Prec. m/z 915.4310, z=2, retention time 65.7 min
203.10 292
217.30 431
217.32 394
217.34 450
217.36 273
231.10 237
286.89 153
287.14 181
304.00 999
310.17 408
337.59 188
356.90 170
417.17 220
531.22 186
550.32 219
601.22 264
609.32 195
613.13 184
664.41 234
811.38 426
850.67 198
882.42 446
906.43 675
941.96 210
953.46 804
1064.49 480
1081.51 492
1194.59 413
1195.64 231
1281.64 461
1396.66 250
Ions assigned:
310.17,y2 +YK
609.32,y5 +EGL
811.38,y7 +SD
882.42,y8 +A
953.46,y9 +A
1081.51,y10 +Q
1194.59,y11 +L
1281.64,y12 +S
1396.66,y13 +D
287.14,b3 +QGT
1064.49,y10-NH3
417.17,b4-NH3
531.22,b5-H2O
906.43,precursor-H2O^2
Proposed peptides:
1) QGTFDSLQAASDEGLYK [99%]
PTMs: none
Monoisotopic mass: 1828.8479 Da
Error: -0.3 ppm
Bond coverage: 10 of 16
Source protein: Leucine-rich repeat, immunoglobulin-like domain and transmembrane domain-containing protein 2 (lrit2, Q504C1)
Location: 515-531
Species: Danio rerio
Residues the ladder does not order: Q1-T3, S11-D12, E13-L15, Y16-K17

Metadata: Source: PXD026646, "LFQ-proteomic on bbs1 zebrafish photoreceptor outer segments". Sample: Danio rerio. Sample details: material: photoreceptor outer segments (retina); genotype: bbs1 knockout; time: adult, 5 months; extract: sucrose gradient enriched outer segments. Proteolysis was carried out with trypsin. Instrument: Q Exactive HF; fragmentation: HCD.